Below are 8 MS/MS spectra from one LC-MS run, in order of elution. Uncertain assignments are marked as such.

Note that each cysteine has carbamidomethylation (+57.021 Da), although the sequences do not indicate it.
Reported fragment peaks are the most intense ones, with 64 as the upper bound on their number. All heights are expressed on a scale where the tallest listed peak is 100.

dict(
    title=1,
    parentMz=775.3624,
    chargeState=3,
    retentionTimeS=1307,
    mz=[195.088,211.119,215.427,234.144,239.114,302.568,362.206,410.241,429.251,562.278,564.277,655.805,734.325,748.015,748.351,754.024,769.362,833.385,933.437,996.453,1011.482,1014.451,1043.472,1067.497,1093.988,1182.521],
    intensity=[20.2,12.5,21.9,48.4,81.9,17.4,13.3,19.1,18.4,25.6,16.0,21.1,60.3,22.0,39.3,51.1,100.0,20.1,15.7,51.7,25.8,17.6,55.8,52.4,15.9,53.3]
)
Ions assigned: 234.14 y2 +SK; 362.21 y3 +Q; 562.28 y5 +EA; 734.33 y7 +GD; 833.39 y8 +V; 996.45 y9 +Y; 1067.50 y10 +A; 1182.52 y11 +D; 655.81 y12²⁺ +K; 748.35 y14²⁺ +GQ; 1043.47 y20²⁺; 1093.99 y21²⁺ +T; 239.11 b2 +HT; 1014.45 b10; 1011.48 y20-CH4SO²⁺; 211.12 a2; 754.02 precursor-CH4SO³⁺; 769.36 precursor-H2O³⁺
Leading candidate: HTGVM[+15.9949]VGMGQKDAYVGDEAQSK, 80% / HTGVMVGM[+15.9949]GQKDAYVGDEAQSK, 15%
These differ only in where the modification sits.

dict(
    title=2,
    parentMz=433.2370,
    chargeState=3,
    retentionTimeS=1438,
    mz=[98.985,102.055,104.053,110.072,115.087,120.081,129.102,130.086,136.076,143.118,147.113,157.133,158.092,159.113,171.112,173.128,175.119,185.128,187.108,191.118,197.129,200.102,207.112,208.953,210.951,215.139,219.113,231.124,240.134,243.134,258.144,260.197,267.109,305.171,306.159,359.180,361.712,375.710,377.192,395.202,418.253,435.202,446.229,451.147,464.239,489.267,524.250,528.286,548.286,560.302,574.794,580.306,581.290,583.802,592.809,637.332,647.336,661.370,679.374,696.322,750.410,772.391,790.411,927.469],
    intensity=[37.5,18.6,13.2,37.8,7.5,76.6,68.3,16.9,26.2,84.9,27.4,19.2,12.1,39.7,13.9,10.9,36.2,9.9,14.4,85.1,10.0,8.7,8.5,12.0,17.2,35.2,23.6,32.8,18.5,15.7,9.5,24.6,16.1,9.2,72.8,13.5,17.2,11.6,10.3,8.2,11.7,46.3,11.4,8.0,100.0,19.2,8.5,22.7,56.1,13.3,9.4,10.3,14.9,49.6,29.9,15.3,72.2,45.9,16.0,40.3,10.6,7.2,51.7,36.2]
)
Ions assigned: 175.12 y1 +R; 306.16 y2 +M; 435.20 y3 +E; 548.29 y4 +L; 661.37 y5 +L; 790.41 y6 +E; 927.47 y7 +H; 464.24 y7²⁺; 528.29 y8²⁺ +K; 592.81 y9²⁺ +E; 243.13 b2 +LE; 637.33 b5 +KHE; 750.41 b6 +L; 375.71 b6²⁺; 158.09 y1-NH3; 583.80 y9-H2O²⁺; 215.14 a2; 240.13 internal EK-H2O; 258.14 internal EK; 267.11 internal HE; 377.19 internal EKH-H2O; 395.20 internal EKH; 102.06 immonium E; 104.05 immonium M; 110.07 immonium H
Leading candidate: LEKHELLEMR, 50% / IEKHELLEMR, 50%
Leucine and isoleucine cannot be told apart here.

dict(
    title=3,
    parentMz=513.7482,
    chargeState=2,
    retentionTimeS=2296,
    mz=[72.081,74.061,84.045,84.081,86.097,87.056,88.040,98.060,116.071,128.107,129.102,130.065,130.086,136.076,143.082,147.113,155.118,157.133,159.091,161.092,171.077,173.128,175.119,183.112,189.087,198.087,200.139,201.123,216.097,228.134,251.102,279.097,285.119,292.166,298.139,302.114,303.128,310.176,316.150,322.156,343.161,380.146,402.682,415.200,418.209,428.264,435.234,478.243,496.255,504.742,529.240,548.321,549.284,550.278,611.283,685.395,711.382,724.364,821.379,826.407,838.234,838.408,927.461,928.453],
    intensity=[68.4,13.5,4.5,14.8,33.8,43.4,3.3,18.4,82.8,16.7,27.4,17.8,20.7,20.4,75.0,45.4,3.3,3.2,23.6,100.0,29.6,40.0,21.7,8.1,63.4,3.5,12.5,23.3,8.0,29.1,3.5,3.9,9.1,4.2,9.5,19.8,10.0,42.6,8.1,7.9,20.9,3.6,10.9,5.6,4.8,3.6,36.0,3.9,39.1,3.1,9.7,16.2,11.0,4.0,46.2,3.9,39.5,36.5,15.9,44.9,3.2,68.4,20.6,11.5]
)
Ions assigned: 147.11 y1 +K; 310.18 y2 +Y; 496.26 y3 +W; 611.28 y4 +D; 724.36 y5 +L; 838.41 y6 +N; 189.09 b2 +ST; 303.13 b3 +N; 129.10 y1-H2O; 130.09 y1-NH3; 292.17 y2-H2O; 478.24 y3-H2O; 821.38 y6-NH3; 171.08 b2-H2O; 285.12 b3-H2O; 161.09 a2; 504.74 precursor-H2O²⁺; 198.09 internal TN-H2O; 200.14 internal NL-CO; 216.10 internal TN; 228.13 internal NL; 302.11 internal DW; 343.16 internal NLD; 415.20 internal LDW; 529.24 internal NLDW; 74.06 immonium T; 84.08 immonium K-NH3; 86.10 immonium L/I; 87.06 immonium N; 88.04 immonium D; 136.08 immonium Y; 159.09 immonium W
Leading candidate: STNLDWYK, 99%

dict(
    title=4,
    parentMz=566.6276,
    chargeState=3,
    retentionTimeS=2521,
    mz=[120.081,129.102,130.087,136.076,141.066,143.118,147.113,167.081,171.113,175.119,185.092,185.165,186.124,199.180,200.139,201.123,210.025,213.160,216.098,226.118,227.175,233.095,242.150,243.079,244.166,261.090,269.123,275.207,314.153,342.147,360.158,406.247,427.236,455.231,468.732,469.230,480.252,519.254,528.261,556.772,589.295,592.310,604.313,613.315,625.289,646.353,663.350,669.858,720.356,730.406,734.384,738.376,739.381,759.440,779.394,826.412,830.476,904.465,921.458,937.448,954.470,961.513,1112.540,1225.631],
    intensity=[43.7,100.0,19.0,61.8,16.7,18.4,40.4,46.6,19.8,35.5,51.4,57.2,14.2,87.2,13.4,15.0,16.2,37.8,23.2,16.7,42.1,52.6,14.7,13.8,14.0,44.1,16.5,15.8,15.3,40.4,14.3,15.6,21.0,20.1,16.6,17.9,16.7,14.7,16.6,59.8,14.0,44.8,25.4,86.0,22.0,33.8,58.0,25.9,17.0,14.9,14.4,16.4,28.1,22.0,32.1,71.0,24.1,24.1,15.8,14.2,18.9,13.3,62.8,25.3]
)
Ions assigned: 147.11 y1 +K; 275.21 y2 +K; 406.25 y3 +M; 592.31 y5 +GE; 663.35 y6 +A; 826.41 y7 +Y; 954.47 y8 +Q; 528.26 y9²⁺ +T; 1112.54 y10 +G; 556.77 y10²⁺; 1225.63 y11 +L; 613.32 y11²⁺; 669.86 y12²⁺ +I; 261.09 b2 +EM; 360.16 b3 +V; 129.10 y1-H2O; 130.09 y1-NH3; 937.45 y8-NH3; 468.73 y8-H2O²⁺; 469.23 y8-NH3²⁺; 519.25 y9-H2O²⁺; 604.31 y11-H2O²⁺; 243.08 b2-H2O; 342.15 b3-H2O; 455.23 b4-H2O; 233.10 a2; 143.12 internal LG-CO; 171.11 internal LG; 185.17 internal VI-CO; 199.18 internal IL-CO; 213.16 internal VI; 227.18 internal IL; 136.08 immonium Y
Leading candidate: EMVILGTQYAGEMKK, 99%

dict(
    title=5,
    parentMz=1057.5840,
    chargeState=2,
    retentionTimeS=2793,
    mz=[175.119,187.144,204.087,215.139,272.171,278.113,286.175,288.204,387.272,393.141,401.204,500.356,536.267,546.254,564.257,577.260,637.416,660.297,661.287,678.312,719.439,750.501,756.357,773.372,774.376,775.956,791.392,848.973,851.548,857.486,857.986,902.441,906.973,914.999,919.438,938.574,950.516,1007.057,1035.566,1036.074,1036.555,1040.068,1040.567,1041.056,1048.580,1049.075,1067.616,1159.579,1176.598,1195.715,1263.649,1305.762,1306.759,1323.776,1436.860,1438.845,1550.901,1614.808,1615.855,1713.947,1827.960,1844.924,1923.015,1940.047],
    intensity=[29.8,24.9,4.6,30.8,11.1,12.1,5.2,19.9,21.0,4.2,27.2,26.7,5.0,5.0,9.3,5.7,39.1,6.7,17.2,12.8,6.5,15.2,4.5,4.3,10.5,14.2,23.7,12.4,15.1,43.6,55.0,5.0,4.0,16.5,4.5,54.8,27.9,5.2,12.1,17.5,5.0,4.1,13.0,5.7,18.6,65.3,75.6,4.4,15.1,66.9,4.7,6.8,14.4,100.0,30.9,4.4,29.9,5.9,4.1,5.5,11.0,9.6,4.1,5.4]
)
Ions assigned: 175.12 y1 +R; 288.20 y2 +L; 387.27 y3 +V; 500.36 y4 +L; 637.42 y5 +H; 750.50 y6 +L; 851.55 y7 +T; 938.57 y8 +S; 1067.62 y9 +E; 1195.72 y10 +K; 1323.78 y11 +Q; 1436.86 y12 +I; 1550.90 y13 +N; 775.96 y13²⁺; 1713.95 y14 +Y; 857.49 y14²⁺; 915.00 y15²⁺ +D; 950.52 y16²⁺ +A; 1007.06 y17²⁺ +L; 215.14 b2 +TL; 286.18 b3 +A; 401.20 b4 +D; 564.26 b5 +Y; 678.31 b6 +N; 791.39 b7 +I; 919.44 b8 +Q; 1176.60 b10 +KE; 1614.81 b14; 1940.05 b17 +LVL; 1305.76 y11-H2O; 1306.76 y11-NH3; 848.97 y14-NH3²⁺; 546.25 b5-H2O; 660.30 b6-H2O; 661.29 b6-NH3; 773.37 b7-H2O; 774.38 b7-NH3; 1159.58 b10-NH3; 1923.02 b17-NH3; 187.14 a2; 1048.58 precursor-H2O²⁺; 1049.08 precursor-NH3²⁺; 278.11 internal YN; 393.14 internal DYN; 857.99 y14²⁺ 13C
Leading candidate: TLADYNIQKESTLHLVLR, 35% / TLADYNIQKESTLHLVIR, 35% / TLADYNLQKESTLHLVLR, 15% / TIADYNIQKESTLHLVLR, 15%
Leucine and isoleucine cannot be told apart here.

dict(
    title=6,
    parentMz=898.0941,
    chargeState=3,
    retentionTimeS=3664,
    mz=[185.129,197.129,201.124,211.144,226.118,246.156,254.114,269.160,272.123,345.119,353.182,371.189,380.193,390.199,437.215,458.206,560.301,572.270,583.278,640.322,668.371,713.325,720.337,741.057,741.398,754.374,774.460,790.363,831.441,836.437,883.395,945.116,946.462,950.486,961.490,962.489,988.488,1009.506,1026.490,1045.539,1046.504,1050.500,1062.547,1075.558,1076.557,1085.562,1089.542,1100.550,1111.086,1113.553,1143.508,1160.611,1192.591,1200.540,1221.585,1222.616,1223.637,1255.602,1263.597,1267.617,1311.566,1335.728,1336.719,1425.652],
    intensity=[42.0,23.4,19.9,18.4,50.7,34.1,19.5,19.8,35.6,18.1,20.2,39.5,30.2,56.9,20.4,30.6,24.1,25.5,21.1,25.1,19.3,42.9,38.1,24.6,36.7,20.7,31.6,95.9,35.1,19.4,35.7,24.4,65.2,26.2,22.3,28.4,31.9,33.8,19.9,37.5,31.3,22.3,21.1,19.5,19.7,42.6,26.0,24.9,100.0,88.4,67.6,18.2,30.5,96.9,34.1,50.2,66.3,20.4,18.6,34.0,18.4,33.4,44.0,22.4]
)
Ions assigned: 390.20 y4; 560.30 y6 +GI; 720.34 y7 +C; 883.40 y8 +Y; 1143.51 y10 +PY; 572.27 y10²⁺; 1200.54 y11 +G; 1425.65 y13 +PQ; 713.33 y13²⁺; 790.36 y15²⁺ +PG; 836.44 b7; 950.49 b9 +GG; 1113.55 b10 +Y; 1267.62 b12 +PG; 1311.57 y12-NH3; 1192.59 b11-H2O; 1085.56 a10; 380.19 internal PGPQ; 437.22 internal PGPQG
Leading candidate: WPVGWPIGGYPGPQGPYYCGIGADK, 90%

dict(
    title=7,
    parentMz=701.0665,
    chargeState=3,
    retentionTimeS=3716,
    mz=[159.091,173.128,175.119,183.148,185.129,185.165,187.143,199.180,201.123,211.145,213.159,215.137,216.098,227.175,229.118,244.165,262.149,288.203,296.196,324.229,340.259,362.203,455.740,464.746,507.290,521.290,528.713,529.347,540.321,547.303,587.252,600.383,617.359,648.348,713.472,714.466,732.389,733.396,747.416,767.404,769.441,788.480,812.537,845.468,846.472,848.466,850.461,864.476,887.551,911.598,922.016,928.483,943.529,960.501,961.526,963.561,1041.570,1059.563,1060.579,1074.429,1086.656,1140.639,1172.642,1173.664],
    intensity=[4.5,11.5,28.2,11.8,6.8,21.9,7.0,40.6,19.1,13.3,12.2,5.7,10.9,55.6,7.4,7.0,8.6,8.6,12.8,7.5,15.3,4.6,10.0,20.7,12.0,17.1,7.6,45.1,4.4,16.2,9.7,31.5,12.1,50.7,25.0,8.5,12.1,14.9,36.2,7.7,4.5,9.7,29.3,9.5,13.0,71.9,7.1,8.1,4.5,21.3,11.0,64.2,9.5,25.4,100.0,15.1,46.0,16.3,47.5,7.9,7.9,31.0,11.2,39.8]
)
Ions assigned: 175.12 y1 +R; 288.20 y2 +L; 547.30 y4 +QM; 648.35 y5 +T; 747.42 y6 +V; 848.47 y7 +T; 540.32 b5; 928.48 b9; 464.75 b9²⁺; 1041.57 b10 +L; 521.29 b10²⁺; 1140.64 b11 +V; 943.53 y8-H2O; 262.15 b5-NH3²⁺; 455.74 b9-H2O²⁺; 769.44 b15-NH3²⁺
Leading candidate: LRNGVTATDLVLTVTQMLR, 99%

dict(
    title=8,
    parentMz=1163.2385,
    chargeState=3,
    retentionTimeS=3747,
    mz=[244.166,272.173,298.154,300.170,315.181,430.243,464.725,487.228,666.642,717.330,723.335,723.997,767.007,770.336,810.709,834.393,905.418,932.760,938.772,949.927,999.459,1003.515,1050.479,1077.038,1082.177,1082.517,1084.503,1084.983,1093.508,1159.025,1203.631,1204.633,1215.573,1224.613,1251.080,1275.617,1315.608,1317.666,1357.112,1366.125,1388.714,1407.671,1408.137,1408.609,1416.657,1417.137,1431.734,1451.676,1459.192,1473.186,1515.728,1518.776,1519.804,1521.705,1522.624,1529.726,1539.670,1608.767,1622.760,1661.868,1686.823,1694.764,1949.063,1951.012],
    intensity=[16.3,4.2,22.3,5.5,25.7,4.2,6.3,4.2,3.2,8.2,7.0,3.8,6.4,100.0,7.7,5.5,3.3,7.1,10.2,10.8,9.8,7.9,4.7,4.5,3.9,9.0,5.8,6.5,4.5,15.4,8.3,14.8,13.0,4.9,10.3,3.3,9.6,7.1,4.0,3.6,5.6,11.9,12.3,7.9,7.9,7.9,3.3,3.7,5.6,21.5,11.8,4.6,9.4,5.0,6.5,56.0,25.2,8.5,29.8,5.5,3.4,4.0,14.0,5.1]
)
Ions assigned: 244.17 y2 +KP; 430.24 y3 +W; 272.17 y4²⁺ +I; 1949.06 y17; 1539.67 b13; 770.34 b13²⁺; 949.93 b16²⁺ +PYV; 999.46 b17²⁺ +V; 1093.51 b19²⁺ +TS; 1159.03 b20²⁺ +M; 1215.57 b21²⁺ +I; 1251.08 b22²⁺ +A; 1315.61 b23²⁺ +E; 1366.13 b24²⁺ +T; 1416.66 b25²⁺ +T; 1473.19 b26²⁺ +I; 1529.73 b27²⁺ +I; 1622.76 b28²⁺ +W; 1686.82 b29²⁺ +K; 1522.62 b13-NH3; 1084.50 b19-H2O²⁺; 1084.98 b19-NH3²⁺; 1357.11 b24-H2O²⁺; 1407.67 b25-H2O²⁺; 1408.14 b25-NH3²⁺; 300.17 internal IW; 315.18 internal WK
Leading candidate: GYFEDRRPASNMDPYVVTSMIAETTIIWKP, 45% / GYFEDRRPASNMDPYVVTSMIAETTILWKP, 45%
Leucine and isoleucine cannot be told apart here.

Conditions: Pellets lysed in LDS buffer with bead-beating, short SDS-PAGE, single-band in-gel reduction, iodoacetamide alkylation and trypsin digestion. NanoLC C18 60 min gradient on a Q Exactive HF, Top20 data-dependent acquisition, spectral counting. Proteins were cut into peptides with trypsin. Which instrument? Q Exactive HF.